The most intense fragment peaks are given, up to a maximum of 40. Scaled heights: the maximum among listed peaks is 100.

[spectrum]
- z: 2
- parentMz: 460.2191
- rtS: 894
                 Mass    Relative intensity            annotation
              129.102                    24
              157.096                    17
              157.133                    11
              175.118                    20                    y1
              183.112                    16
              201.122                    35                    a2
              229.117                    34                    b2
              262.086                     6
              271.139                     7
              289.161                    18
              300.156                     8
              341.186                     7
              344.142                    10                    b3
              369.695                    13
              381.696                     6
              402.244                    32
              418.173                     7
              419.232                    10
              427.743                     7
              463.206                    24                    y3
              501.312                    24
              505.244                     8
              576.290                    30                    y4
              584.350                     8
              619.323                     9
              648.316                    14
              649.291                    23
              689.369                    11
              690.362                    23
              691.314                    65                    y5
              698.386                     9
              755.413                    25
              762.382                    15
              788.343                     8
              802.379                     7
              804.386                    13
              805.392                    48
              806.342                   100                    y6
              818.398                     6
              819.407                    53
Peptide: IDDLC(+57.02)QR
Reliability: 99%
Calculated mass: 918.4229 Da; Precursor mass error: +0.8 ppm; Cleavages seen: 5 of 6; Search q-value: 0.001; Source protein: CTP synthase (ctps-1, A0A8S4QD99); Residues: 569-575; Residues the ladder does not order: C5-Q6

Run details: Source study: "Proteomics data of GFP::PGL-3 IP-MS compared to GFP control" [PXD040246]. Sample species: Caenorhabditis elegans. Experimental condition: material: embryos; treatment: heat stress (26 °C); extract: GFP-Trap immunoprecipitation. Digestion was done with trypsin. Fragmentation was carried out by HCD, with Orbitrap Exploris 480 as the instrument.